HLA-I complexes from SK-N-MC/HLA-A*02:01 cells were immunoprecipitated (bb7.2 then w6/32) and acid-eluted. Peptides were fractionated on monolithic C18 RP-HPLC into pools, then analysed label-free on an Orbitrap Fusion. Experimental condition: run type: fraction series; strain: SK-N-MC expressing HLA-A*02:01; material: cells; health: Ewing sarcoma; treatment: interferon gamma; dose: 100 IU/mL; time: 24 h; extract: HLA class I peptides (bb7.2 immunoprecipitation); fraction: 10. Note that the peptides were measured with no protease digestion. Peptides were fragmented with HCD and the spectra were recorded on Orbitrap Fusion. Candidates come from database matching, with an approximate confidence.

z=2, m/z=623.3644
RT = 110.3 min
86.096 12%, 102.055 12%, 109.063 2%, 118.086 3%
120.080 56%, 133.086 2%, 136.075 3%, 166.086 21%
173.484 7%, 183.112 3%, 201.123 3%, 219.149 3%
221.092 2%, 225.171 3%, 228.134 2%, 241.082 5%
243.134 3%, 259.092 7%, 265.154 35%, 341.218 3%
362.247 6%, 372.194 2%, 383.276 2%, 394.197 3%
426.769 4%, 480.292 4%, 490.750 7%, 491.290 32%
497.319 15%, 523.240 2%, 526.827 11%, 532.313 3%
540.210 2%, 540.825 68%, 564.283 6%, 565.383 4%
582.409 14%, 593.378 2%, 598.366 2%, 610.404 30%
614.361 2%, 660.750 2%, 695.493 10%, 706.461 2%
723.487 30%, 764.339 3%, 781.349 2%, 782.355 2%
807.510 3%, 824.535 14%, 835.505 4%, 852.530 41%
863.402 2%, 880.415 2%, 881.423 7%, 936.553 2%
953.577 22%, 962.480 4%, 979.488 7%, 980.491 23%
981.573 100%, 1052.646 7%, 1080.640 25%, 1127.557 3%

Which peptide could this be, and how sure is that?
1. RLINLLEEVF (prob. 0.99)

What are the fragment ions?
86.096 (Imm-L/I), 102.055 (Imm-E), 120.080 (Imm-F), 166.086 (y1), 228.134 (IN internal), 241.082 (EE-18 internal), 243.134 (LE internal), 259.092 (EE internal), 265.154 (y2), 341.218 (LIN internal), 362.247 (b6(2+)), 383.276 (b3), 394.197 (y3), 426.769 (b7(2+)), 480.292 (b4-17), 491.290 (b8(2+)), 497.319 (b4), 523.240 (y4), 532.313 (b9-17(2+)), 540.825 (b9(2+)), 582.409 (a5), 593.378 (b5-17), 610.404 (b5), 614.361 (parent-18(2+)), 695.493 (a6), 706.461 (b6-17), 723.487 (b6), 824.535 (a7), 835.505 (b7-17), 852.530 (b7), 953.577 (a8), 981.573 (b8), 1052.646 (a9), 1080.640 (b9)

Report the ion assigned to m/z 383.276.
The peak at m/z 383.276 belongs to b3, i.e. the first 3 residues (RLI), charge 1+.

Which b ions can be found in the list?
b3, b4, b5, b6, b7, b8 and b9.

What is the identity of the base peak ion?
m/z 981.573 represents b8, namely the first 8 residues (RLINLLEE), charge 1+.

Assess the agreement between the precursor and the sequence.
Taking 623.3637 as the calculated m/z, the error equals +1.1 ppm.